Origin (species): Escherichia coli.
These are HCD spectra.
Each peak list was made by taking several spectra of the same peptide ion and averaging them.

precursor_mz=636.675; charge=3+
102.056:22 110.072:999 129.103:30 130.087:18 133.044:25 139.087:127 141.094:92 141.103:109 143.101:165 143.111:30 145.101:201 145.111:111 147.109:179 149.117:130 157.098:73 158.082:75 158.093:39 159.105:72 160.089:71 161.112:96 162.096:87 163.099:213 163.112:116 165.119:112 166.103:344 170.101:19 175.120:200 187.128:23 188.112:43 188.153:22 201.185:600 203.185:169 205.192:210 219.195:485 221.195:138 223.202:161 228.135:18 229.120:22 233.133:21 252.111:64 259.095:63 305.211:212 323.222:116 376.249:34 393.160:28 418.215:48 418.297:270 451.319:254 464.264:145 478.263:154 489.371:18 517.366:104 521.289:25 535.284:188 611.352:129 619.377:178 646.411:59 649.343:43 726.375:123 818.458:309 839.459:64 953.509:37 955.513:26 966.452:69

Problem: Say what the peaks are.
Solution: E immonium 102.06, H immonium 110.07, C(cam) immonium 133.04, intact tag 305.21, b1 418.30, y1 451.32, b6++ 478.26, a2 489.37, b2 517.37, b7++ 535.28, y2 611.35, b3 646.41, b9++ 649.34, y3 726.38, b5 818.46, y4 839.46, y5 953.51, b6 955.51

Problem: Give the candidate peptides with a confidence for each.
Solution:
1. [+304.2054]-LVEGDHNIDC[+57.0215]K[+304.2054] - 99%

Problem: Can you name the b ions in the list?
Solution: b1, b2, b3, b5, b6, b7 and b9.

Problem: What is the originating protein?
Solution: Protein YjdM (yjdM, P0AFJ1), residues 84 to 94.

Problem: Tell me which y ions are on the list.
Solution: y1, y2, y3, y4 and y5.

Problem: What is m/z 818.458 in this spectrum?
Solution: For m/z 818.458, the assignment is b5: the first 5 residues (LVEGD), charge 1+.